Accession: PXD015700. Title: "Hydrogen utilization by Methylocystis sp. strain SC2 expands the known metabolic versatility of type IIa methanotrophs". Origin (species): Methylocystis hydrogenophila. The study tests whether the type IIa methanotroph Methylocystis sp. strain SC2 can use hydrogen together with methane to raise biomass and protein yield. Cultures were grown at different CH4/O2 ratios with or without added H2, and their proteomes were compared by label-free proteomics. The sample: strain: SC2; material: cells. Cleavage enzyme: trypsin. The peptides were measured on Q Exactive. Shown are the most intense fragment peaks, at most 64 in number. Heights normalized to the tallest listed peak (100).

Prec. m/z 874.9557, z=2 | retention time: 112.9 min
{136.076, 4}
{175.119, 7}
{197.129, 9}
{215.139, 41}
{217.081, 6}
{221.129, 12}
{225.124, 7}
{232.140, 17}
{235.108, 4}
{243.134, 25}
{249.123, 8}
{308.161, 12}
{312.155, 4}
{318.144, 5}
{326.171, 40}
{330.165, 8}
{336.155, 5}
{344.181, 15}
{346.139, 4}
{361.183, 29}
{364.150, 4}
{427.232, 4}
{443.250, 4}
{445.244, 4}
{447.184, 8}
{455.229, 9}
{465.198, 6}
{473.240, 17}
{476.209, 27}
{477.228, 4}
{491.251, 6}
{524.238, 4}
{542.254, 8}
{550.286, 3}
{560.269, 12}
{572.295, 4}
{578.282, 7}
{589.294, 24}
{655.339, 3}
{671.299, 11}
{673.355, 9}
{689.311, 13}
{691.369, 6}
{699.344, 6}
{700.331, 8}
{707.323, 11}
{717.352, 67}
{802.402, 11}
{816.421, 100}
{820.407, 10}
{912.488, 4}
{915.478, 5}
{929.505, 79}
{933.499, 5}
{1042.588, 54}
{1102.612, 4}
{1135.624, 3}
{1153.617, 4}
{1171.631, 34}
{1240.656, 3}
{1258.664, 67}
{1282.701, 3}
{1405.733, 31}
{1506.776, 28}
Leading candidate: EITFSELLVQIDEGR
Estimated confidence: 99%
Next best: nothing close
Modified residues: none | Precursor error: -1.4 ppm | Share of listed intensity explained: 89% | Bond coverage: 13 of 14
Annotated peaks: 175.119: y(1); 232.140: y(2); 361.183: y(3); 476.209: y(4); 589.294: y(5); 717.352: y(6); 816.421: y(7); 929.505: y(8); 1042.588: y(9); 1171.631: y(10); 1258.664: y(11); 1405.733: y(12); 1506.776: y(13); 243.134: b(2); 344.181: b(3); 491.251: b(4); 578.282: b(5); 707.323: b(6); 820.407: b(7); 933.499: b(8); 699.344: y(6)-H2O; 700.331: y(6)-NH3; 1153.617: y(10)-H2O; 1240.656: y(11)-H2O; 225.124: b(2)-H2O; 326.171: b(3)-H2O; 473.240: b(4)-H2O; 560.269: b(5)-H2O; 689.311: b(6)-H2O; 802.402: b(7)-H2O; 915.478: b(8)-H2O; 215.139: a(2); 550.286: a(5); 217.081: int. SE; 221.129: int. TF-CO; 235.108: int. FS; 249.123: int. TF; 312.155: int. SEL-H2O; 318.144: int. TFS-H2O; 330.165: int. SEL; 336.155: int. TFS; 346.139: int. FSE-H2O; 364.150: int. FSE; 443.250: int. SELL; 465.198: int. TFSE